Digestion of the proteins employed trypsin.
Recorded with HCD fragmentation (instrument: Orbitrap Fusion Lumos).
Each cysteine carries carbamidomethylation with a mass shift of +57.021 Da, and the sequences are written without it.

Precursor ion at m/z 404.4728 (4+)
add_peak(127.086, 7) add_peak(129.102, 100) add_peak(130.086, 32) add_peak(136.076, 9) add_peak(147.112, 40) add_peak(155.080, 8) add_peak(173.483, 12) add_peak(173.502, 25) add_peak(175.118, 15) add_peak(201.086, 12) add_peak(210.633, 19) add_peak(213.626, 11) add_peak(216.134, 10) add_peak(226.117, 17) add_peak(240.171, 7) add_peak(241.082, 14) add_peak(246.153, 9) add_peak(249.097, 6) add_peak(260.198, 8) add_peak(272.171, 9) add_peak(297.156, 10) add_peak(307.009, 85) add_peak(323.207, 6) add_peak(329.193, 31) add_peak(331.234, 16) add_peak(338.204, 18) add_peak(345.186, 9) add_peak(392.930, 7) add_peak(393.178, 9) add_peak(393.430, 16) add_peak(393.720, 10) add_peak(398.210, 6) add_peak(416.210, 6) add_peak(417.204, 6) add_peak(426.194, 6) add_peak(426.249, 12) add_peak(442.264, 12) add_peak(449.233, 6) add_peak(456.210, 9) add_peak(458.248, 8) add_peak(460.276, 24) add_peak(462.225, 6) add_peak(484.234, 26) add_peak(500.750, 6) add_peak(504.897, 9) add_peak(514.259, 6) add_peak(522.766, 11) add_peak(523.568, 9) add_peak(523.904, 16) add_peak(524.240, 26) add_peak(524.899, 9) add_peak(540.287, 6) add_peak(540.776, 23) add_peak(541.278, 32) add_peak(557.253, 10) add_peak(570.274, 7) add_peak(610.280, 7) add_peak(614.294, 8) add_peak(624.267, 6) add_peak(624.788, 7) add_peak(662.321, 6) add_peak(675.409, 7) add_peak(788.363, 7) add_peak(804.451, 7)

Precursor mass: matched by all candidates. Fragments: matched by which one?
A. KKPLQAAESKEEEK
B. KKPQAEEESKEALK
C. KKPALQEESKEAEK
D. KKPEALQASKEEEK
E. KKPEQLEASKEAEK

(B)

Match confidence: very strong, 99%
Interpreted peaks: 147.112: y1 +K | 260.198: y2 +L | 331.234: y3 +A | 460.276: y4 +E | 675.409: y6 +SK | 338.204: y6 2+ | 804.451: y7 +E | 129.102: b2 2+ +KK | 514.259: b9 2+ | 130.086: y1-NH3 | 442.264: y4-H2O | 393.720: y7-H2O 2+ | 458.248: y8-H2O 2+ | 522.766: y9-H2O 2+ | 240.171: b2-NH3 | 462.225: b8-NH3 2+ | 297.156: int PQA